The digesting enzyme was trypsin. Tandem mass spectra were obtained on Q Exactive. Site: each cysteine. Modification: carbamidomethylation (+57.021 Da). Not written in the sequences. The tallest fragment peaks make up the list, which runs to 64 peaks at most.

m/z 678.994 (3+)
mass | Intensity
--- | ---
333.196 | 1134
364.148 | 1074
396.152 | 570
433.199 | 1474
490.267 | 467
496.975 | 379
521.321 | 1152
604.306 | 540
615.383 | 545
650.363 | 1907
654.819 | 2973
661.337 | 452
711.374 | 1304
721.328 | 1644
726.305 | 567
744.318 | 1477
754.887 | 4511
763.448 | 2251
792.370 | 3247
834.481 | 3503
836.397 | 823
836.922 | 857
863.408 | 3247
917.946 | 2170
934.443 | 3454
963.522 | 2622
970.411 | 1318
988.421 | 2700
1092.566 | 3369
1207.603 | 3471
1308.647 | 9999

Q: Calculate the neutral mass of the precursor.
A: It comes to 2033.960 Da, via (m/z − 1.00728) × 3.

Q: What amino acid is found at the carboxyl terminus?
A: Arginine, i.e. R.

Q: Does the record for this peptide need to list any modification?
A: The answer is no.

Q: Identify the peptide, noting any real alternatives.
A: AEYYSITDEEALEAFKR
Assignment confidence: 0.99

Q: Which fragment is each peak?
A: 521.32 [y4], 650.36 [y5], 763.45 [y6], 834.48 [y7], 963.52 [y8], 1092.57 [y9], 1207.60 [y10], 604.31 [y10++], 1308.65 [y11], 654.82 [y11++], 711.37 [y12++], 754.89 [y13++], 917.95 [y15++], 364.15 [b3]

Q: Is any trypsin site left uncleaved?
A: 1; cleavage was missed after K16.